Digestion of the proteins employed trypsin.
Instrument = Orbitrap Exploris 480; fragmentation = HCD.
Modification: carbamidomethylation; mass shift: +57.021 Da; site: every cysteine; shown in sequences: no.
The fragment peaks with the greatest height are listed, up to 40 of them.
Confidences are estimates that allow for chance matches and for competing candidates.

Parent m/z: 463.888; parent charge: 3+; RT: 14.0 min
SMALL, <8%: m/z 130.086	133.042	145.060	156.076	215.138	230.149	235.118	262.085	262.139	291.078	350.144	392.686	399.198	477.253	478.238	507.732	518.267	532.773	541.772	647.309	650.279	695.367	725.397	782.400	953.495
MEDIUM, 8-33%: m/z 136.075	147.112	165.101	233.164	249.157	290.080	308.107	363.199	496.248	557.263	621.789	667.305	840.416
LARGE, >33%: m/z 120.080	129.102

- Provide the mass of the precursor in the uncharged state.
  The m/z less the proton mass (1.00728), all multiplied by 3, is 1388.642 Da.

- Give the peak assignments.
  120.080 imm. F, 129.102 y1-H2O, 496.248 y4, 147.112 y1, 290.080 internal CE, 621.789 y10++, 308.107 b2, 840.416 y7, 363.199 y6++, 953.495 y8, 262.085 internal CE-CO, 532.773 y9-H2O++, 235.118 internal PH, 130.086 y1-NH3, 262.139 y2, 133.042 imm. C(cam), 478.238 y4-H2O, 725.397 y6, 541.772 y9++, 399.198 y3, 230.149 internal TK, 477.253 y8++, 350.144 internal PHD

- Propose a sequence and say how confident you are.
  FCELDTKPHDK
Confidence in the match: almost certain

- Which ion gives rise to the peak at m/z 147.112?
  Ion: y1. m/z: 147.112. Corresponds to the last residue (K), charge 1+.

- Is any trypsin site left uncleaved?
  There are none.